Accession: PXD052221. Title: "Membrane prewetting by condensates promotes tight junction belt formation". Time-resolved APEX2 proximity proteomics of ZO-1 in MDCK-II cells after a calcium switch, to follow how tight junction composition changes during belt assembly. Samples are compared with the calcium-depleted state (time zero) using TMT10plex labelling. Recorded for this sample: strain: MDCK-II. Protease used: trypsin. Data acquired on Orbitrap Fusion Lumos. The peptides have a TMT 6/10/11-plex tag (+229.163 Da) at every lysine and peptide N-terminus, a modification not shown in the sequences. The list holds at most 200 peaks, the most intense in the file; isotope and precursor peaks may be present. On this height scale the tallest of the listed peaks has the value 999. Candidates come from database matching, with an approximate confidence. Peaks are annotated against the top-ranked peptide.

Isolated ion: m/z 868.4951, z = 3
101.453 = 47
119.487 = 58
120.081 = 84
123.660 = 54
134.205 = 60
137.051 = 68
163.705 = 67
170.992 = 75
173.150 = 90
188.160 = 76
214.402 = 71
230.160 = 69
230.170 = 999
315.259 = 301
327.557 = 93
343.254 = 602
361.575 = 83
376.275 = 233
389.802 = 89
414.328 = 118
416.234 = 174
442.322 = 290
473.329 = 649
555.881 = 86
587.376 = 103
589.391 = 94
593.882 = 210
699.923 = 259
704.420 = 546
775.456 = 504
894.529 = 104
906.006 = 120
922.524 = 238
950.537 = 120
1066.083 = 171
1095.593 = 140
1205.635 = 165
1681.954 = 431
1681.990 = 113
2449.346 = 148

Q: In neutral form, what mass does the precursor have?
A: Multiplying (m/z − 1.00728) by 3 gives a neutral mass of 2602.463 Da.

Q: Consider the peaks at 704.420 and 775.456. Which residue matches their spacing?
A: Gap of 71.036 observed, consistent with residue mass 71.037 for alanine (A).

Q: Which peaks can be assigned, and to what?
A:
| m/z | ion |
|---|---|
| 230.170 | whole tag |
| 473.329 | y2 |
| 343.254 | b1 |
| 704.420 | b4 |
| 775.456 | b5 |
| 1681.954 | y11 |
| 315.259 | a1 |
| 442.322 | b2 |
| 699.923 | y8++ |
| 922.524 | b6 |
| 376.275 | y1 |
| 593.882 | y6++ |
| 1066.083 | b15++ |
| 1205.635 | b9 |
| 950.537 | y13++ |
| 906.006 | y12-H2O++ |
| 414.328 | a2 |
| 894.529 | a6 |
| 587.376 | y3 |
| 589.391 | b3 |
| 120.081 | Imm-F |

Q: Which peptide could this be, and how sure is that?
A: IVFDAFPGEPDKELNPK
Estimated probability: 99%

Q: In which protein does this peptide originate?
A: Aminoacyl tRNA synthetase complex interacting multifunctional protein 1 (AIMP1, A0A8C0TB88), residues 260 to 276.

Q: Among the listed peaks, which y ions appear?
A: y1, y2, y3, y6, y8, y11 and y13.